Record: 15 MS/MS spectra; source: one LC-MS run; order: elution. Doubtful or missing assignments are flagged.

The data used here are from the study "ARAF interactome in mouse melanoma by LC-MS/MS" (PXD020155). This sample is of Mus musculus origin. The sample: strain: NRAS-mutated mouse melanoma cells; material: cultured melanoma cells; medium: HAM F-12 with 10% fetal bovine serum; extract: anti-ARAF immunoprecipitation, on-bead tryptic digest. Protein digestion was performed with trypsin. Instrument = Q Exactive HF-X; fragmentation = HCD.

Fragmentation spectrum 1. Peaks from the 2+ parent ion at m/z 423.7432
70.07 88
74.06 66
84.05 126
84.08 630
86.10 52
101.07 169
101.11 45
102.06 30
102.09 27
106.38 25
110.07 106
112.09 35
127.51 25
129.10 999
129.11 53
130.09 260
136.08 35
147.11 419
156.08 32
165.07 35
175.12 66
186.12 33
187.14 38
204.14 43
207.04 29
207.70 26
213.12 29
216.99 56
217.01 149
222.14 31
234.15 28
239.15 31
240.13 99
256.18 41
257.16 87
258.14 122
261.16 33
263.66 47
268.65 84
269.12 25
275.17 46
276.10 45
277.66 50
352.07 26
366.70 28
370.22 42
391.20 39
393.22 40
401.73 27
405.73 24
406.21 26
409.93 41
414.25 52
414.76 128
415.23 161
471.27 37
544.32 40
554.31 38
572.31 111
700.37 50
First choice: RVNTTQK
Reliability: favoured, 80%
Matched peaks:
y1: 147.11
y2: 275.17
b2: 256.18
b3: 370.22
b4: 471.27
b5: 572.31
b6: 700.37
y1-H2O: 129.10
y1-NH3: 130.09
y2-H2O: 257.16
y2-NH3: 258.14
b2-NH3: 239.15
b5-H2O: 554.31
b5-H2O^2: 277.66
a1: 129.11
a5: 544.32
precursor-NH3^2: 415.23
imm T: 74.06
imm Q-NH3: 84.05
imm K-NH3: 84.08
imm Q: 101.07
imm K: 101.11
imm R-NH3: 112.09

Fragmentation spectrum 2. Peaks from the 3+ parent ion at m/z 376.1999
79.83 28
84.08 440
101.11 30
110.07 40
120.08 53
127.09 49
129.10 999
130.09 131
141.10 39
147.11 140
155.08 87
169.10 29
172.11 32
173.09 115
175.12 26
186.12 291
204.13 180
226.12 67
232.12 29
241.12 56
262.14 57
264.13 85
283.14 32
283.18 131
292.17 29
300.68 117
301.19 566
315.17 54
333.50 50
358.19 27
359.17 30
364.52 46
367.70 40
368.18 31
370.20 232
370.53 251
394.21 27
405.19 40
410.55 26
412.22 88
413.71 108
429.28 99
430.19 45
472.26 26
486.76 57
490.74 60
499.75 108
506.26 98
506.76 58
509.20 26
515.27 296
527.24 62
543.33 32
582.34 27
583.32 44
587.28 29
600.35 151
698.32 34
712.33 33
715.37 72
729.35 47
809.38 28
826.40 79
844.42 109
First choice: PGKEDGNKPGK
Reliability: probable, 90%
Theoretical neutral mass: 1125.5778 Da
Matched peaks:
y1: 147.11
y2: 204.13
y3: 301.19
y4: 429.28
y5: 543.33
y6: 600.35
y6^2: 300.68
y7^2: 358.19
y8: 844.42
y9^2: 486.76
y10^2: 515.27
b2: 155.08
b3: 283.18
b4: 412.22
b5: 527.24
b5^2: 264.13
b8: 826.40
b8^2: 413.71
b10^2: 490.74
y1-H2O: 129.10
y1-NH3: 130.09
y2-H2O: 186.12
y6-NH3: 583.32
y6-NH3^2: 292.17
y10-H2O^2: 506.26
y10-NH3^2: 506.76
b4-H2O: 394.21
b8-NH3: 809.38
b8-NH3^2: 405.19
a2: 127.09
precursor-H2O^3: 370.20
int GKE: 315.17
int GKED: 430.19
imm K-NH3: 84.08
imm K: 101.11
precursor-H2O^3+i: 370.53

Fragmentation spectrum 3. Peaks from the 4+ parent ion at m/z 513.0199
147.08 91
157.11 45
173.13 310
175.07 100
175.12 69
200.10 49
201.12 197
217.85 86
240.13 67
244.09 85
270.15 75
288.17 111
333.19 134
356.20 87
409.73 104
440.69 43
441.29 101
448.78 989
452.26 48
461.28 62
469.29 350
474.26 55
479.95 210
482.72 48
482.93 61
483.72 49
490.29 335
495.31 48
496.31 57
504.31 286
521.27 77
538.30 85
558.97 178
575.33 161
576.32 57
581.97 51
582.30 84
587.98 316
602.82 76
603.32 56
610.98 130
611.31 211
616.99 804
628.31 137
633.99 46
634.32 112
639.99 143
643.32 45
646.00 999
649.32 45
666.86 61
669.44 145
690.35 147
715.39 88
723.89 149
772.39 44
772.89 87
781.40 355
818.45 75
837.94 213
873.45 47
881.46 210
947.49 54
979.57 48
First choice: no reliable match

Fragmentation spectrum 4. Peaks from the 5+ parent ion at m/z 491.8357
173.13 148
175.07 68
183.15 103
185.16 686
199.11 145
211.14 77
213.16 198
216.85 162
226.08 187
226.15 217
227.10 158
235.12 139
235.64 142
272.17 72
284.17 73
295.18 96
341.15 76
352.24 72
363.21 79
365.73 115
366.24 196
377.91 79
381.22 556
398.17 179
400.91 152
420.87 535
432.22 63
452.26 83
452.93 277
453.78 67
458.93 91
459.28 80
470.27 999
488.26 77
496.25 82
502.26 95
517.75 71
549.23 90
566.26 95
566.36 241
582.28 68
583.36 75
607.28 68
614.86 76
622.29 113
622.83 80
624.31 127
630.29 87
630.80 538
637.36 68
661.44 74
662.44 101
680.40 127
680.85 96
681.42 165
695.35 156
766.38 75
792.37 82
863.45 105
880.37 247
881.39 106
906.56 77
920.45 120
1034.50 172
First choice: unidentified
Some peaks fit a peptide that may have been co-isolated: VIPENGPAAQDPHK/3 at m/z 491.59, with b2 213.16, y2 284.17, y3 381.22, y4 496.25, y5 624.31, y6 695.35, y9 920.45, y10 1034.50

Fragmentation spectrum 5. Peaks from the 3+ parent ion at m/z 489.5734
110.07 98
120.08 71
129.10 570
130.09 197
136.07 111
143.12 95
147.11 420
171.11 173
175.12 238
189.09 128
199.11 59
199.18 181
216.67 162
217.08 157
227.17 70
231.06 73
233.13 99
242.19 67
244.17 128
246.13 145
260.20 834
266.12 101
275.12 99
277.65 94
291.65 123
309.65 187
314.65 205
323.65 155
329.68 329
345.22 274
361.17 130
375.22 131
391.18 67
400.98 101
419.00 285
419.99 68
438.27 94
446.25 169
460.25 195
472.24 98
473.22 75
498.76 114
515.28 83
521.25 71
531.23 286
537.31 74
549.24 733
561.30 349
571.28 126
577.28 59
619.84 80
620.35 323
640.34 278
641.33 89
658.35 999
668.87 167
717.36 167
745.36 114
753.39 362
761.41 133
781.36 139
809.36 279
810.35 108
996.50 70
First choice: M(ox)ARSSPYPTDVAR
Reliability: secure, 99%
Theoretical neutral mass: 1465.6984 Da
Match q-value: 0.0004
Matched peaks:
y1: 175.12
y3: 345.22
y4: 460.25
y5: 561.30
y6: 658.35
y6^2: 329.68
b5: 549.24
b5^2: 275.12
b6^2: 323.65
b7: 809.36
y6-H2O: 640.34
b5-H2O: 531.23
b5-H2O^2: 266.12
b6-H2O^2: 314.65
a5: 521.25
a7: 781.36
imm Y: 136.07

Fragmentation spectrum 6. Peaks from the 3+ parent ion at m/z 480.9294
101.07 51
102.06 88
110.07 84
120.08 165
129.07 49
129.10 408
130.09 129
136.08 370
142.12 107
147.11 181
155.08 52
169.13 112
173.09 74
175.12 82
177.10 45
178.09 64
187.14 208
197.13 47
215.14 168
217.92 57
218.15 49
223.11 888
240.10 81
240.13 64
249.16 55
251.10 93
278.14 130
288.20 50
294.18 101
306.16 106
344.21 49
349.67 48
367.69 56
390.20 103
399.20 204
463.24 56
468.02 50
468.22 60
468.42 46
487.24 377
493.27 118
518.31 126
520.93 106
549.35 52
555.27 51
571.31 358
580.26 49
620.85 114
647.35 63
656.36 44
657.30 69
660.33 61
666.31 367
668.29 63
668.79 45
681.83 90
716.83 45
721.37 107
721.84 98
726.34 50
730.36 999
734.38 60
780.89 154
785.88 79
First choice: EAVGVYRSPIHGR
Reliability: uncertain, 55%
Matched peaks:
y1: 175.12
y8^2: 493.27
y10^2: 571.31
y11^2: 620.85
y12^2: 656.36
a1: 102.06
a2: 173.09
imm H: 110.07
imm Y: 136.08

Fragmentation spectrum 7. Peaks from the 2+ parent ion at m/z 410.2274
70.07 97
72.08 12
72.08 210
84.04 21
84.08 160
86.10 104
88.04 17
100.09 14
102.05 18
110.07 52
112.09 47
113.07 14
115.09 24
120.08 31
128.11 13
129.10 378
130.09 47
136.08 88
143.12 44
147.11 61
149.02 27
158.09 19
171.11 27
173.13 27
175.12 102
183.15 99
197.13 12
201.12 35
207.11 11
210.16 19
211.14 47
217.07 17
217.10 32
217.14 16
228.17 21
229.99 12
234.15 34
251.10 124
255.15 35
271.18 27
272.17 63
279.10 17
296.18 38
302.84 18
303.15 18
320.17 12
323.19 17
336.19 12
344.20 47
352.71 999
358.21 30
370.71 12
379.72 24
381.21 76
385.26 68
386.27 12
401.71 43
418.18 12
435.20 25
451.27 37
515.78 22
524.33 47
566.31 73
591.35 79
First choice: none found

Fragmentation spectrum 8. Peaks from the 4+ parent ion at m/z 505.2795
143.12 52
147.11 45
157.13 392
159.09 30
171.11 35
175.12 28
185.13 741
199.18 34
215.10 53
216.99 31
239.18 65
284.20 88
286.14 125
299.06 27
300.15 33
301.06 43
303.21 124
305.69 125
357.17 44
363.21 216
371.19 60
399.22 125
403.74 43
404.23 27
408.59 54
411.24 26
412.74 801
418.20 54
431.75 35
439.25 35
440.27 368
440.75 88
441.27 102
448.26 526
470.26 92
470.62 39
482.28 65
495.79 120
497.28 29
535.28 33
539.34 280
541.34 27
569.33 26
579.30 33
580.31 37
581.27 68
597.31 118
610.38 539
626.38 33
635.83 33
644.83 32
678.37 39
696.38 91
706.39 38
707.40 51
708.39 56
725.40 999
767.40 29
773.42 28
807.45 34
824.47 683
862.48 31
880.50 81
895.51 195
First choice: no confident match

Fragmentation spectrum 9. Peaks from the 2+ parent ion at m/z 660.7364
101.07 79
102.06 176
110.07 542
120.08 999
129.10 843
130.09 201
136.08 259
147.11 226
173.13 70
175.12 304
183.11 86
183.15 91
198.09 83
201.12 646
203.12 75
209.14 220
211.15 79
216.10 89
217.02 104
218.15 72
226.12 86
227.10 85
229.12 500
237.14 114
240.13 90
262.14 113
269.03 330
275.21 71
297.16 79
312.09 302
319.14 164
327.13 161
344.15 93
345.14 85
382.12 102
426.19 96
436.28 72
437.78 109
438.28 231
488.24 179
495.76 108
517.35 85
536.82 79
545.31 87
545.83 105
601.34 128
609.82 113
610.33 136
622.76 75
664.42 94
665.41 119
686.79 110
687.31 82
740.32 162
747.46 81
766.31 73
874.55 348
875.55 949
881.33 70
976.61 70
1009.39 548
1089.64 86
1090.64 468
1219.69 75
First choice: no reliable match

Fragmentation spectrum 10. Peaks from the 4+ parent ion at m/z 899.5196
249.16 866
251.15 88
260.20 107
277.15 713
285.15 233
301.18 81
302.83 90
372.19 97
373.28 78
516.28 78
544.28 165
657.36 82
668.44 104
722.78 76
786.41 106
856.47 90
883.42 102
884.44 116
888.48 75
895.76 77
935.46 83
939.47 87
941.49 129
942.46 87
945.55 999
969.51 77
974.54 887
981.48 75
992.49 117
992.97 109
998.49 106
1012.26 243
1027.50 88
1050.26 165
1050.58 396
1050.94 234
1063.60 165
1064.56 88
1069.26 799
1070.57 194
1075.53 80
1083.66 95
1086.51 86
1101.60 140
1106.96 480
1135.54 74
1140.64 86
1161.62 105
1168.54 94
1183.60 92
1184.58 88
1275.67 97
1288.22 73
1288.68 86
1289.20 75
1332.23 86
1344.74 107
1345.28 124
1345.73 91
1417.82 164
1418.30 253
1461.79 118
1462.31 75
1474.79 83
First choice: unidentified

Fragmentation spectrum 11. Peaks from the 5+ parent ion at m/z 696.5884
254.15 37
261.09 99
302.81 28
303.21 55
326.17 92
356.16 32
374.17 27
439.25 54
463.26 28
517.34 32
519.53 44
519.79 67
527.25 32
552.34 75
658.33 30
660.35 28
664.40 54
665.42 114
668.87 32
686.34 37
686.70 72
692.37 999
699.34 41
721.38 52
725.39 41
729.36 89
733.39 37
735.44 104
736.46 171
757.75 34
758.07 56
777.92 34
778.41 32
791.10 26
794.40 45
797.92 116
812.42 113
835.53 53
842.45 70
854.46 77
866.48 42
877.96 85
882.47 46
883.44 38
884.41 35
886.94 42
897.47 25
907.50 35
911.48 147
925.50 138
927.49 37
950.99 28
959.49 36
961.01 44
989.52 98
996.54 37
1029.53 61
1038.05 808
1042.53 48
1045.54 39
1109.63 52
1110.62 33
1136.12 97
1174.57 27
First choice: EMIPLDLLLAVPVPGVNIEEHLQLRQEEKR
Reliability: secure, 99%
Theoretical neutral mass: 3477.9018 Da
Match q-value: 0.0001
Organism: Mus musculus
Matched peaks:
y2: 303.21
y10^2: 668.87
y11^2: 733.39
y12^2: 797.92
y13^2: 854.46
y14^2: 911.48
y15^2: 961.01
y16^2: 989.52
y17^2: 1038.05
y17^3: 692.37
y18^3: 725.39
y19^3: 757.75
b2: 261.09
b3: 374.17
b6: 699.34
b7: 812.42
b8: 925.50
b10: 1109.63
y10-NH3^2: 660.35
y17-NH3^2: 1029.53
b3-H2O: 356.16
b7-H2O: 794.40
b8-H2O: 907.50
int VPG: 254.15
int PLD: 326.17
int IPLD: 439.25
int PLDLL: 552.34
int PLDLLL: 665.42

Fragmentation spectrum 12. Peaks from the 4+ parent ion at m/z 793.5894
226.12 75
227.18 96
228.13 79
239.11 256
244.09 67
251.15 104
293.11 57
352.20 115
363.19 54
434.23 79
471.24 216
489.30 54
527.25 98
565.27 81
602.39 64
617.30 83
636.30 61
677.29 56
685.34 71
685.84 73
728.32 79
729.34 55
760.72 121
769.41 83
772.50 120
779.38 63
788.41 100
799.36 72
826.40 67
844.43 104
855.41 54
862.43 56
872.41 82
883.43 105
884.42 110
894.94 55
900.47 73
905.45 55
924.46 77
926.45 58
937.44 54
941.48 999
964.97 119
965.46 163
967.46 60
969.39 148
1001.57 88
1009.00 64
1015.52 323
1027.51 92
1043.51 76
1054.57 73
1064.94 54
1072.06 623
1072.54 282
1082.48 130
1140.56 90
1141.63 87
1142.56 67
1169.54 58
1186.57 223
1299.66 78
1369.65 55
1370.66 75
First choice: unassigned

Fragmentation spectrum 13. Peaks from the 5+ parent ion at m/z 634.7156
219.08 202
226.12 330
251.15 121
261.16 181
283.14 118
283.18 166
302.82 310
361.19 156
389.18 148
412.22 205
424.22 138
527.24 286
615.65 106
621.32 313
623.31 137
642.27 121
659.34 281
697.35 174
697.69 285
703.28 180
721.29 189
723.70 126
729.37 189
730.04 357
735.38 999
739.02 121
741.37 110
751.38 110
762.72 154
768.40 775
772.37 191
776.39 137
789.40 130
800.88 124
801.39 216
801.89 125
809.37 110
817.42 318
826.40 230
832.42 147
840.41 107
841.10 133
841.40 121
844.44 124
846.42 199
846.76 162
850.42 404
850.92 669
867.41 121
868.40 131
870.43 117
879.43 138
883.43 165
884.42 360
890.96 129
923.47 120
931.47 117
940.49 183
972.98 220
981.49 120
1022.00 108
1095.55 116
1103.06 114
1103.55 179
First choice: not identified

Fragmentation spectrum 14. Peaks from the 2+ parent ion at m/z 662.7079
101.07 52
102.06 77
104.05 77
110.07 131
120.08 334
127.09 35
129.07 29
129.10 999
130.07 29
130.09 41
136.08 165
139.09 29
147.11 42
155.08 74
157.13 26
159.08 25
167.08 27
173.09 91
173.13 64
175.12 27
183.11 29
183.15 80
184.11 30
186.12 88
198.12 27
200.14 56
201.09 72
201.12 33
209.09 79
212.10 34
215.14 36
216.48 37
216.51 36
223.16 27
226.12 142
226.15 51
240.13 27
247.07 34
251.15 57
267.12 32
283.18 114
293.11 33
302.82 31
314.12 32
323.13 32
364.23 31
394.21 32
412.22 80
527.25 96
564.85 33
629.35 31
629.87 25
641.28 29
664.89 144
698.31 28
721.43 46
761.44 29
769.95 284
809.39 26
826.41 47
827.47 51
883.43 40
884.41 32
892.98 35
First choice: no peptide assigned

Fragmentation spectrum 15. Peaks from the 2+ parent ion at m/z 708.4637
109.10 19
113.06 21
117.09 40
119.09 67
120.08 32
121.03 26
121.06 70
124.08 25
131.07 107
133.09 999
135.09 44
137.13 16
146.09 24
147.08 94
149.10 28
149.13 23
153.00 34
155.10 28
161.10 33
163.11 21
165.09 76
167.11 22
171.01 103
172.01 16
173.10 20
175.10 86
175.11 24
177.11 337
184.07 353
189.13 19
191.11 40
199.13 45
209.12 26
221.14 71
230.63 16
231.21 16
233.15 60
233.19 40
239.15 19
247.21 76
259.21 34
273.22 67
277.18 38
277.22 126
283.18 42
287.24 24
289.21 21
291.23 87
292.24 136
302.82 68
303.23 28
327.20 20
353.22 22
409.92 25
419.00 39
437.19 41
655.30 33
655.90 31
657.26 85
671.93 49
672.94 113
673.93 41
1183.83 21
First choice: no peptide assigned